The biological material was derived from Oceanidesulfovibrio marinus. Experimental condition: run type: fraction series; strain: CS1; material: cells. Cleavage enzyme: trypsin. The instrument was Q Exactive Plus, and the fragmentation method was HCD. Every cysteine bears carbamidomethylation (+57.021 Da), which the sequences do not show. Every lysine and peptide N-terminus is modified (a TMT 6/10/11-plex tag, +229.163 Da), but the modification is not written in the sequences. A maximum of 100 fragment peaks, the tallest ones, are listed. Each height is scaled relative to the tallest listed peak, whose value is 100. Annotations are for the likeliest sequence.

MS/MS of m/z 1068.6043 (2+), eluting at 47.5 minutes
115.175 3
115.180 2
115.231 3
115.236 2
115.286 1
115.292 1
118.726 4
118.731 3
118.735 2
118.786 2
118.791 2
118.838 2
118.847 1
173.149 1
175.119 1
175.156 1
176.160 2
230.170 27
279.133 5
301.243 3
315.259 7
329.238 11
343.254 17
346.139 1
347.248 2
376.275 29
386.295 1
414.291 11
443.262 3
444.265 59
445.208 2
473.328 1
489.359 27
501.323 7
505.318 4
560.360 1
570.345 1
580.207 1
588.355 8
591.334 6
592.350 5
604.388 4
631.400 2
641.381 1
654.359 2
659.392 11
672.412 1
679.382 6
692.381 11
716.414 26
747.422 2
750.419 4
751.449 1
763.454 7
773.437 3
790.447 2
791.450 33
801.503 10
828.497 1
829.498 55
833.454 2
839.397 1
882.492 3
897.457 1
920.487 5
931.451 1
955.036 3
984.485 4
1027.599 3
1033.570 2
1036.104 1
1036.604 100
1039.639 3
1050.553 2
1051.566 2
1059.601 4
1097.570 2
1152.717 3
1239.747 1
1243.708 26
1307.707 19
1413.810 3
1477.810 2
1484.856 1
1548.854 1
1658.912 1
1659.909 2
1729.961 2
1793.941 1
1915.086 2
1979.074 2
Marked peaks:
376.28,y(1) +K
505.32,y(2) +E
592.35,y(3) +S
679.38,y(4) +S
750.42,y(5) +A
897.46,y(6) +M[Oxidation]
984.49,y(7) +S
1097.57,y(8) +L
1307.71,y(10) +PL
654.36,y(10)(2+)
1477.81,y(12) +GI
1548.85,y(13) +A
1793.94,y(16) +ASS
343.25,b(1) +I
414.29,b(2) +A
501.32,b(3) +S
588.36,b(4) +S
659.39,b(5) +A
716.41,b(6) +G
829.50,b(7) +I
1039.64,b(9) +PL
1152.72,b(10) +L
1239.75,b(11) +S
833.45,y(6)-64
920.49,y(7)-64
1033.57,y(8)-64
1243.71,y(10)-64
1413.81,y(12)-64
1484.86,y(13)-64
1658.91,y(15)-64
1729.96,y(16)-64
570.35,b(4)-18
641.38,b(5)-18
315.26,a(1)
386.30,a(2)
473.33,a(3)
560.36,a(4)
631.40,a(5)
801.50,a(7)
1036.60,p-64(2+)
1059.60,p-18(2+)
230.17,intact tag
1659.91,y(15)-64 isotope
Hits:
1) IASSAGIPLLSM[Oxidation]ASSEK	very strong, 99%
Molecular formula: C87[13C]8H164N20[15N]2O30S
Calculated mass: 2135.1914 Da
Error: +1.3 ppm
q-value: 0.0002
Observed mass: 2135.194 Da